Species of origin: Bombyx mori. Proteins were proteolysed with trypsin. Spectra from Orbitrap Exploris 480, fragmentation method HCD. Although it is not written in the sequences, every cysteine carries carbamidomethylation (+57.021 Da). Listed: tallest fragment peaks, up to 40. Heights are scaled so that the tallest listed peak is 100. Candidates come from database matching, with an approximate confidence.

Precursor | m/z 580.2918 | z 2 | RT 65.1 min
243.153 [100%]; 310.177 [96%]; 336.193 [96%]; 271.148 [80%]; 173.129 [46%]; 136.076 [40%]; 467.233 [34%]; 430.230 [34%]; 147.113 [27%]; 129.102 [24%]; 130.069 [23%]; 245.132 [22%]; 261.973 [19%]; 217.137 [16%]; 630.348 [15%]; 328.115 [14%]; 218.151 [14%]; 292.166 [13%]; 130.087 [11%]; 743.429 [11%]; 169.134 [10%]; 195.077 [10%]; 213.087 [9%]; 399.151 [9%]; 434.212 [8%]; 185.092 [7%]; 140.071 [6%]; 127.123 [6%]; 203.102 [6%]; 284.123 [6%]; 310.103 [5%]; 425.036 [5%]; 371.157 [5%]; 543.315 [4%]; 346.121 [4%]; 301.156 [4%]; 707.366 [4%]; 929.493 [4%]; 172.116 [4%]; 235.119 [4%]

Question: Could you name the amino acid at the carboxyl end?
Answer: Lysine, symbol K.

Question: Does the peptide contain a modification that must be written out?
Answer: Negative.

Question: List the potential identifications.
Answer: ETDALSLPDAK (high)

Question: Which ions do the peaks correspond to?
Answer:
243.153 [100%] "?"; 310.177 [96%] "?"; 336.193 [96%] "?"; 271.148 [80%] "?"; 173.129 [46%] "?"; 136.076 [40%] "?"; 467.233 [34%] "?"; 430.230 [34%] "y4"; 147.113 [27%] "y1"; 129.102 [24%] "y1-18"; 130.069 [23%] "?"; 245.132 [22%] "?"; 261.973 [19%] "?"; 217.137 [16%] "?"; 630.348 [15%] "y6"; 328.115 [14%] "b3-18"; 218.151 [14%] "y2"; 292.166 [13%] "?"; 130.087 [11%] "y1-17"; 743.429 [11%] "y7"; 169.134 [10%] "?"; 195.077 [10%] "?"; 213.087 [9%] "b2-18"; 399.151 [9%] "b4-18"; 434.212 [8%] "?"; 185.092 [7%] "?"; 140.071 [6%] "?"; 127.123 [6%] "?"; 203.102 [6%] "a2"; 284.123 [6%] "?"; 310.103 [5%] "?"; 425.036 [5%] "?"; 371.157 [5%] "?"; 543.315 [4%] "y5"; 346.121 [4%] "b3"; 301.156 [4%] "?"; 707.366 [4%] "?"; 929.493 [4%] "y9"; 172.116 [4%] "?"; 235.119 [4%] "?"